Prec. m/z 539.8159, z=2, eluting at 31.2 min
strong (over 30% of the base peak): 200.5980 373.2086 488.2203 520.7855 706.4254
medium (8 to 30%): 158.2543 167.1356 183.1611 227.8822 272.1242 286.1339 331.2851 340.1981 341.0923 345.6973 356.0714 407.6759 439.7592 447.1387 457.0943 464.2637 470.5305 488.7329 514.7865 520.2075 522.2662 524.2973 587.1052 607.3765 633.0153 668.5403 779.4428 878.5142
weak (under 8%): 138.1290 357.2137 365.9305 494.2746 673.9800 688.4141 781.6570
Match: SIVGHLVPEK, 99%
PTMs: none
Monoisotopic mass: 1077.6182 Da
Mass error: -0.9 ppm
Matched intensity: 22%
Bonds covered: 5 of 9
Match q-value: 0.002
Measured neutral mass: 1077.617 Da
Annotated peaks: b4 at 357.2137 | y3 at 373.2086 | y8²⁺ at 439.7592 | b5 at 494.2746 | b7-H2O at 688.4141 | b7 at 706.4254 | y7 at 779.4428 | y8 at 878.5142

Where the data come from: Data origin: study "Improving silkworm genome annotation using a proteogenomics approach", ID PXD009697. organism=Bombyx mori. Proteins extracted, separated by SDS-PAGE, in-gel digested; peptides analysed by shotgun nanoflow LC-MS/MS on an Ettan MDLC system coupled to an LTQ-Orbitrap. The protein sample was treated with trypsin for digestion. The measurements were made on LTQ Orbitrap.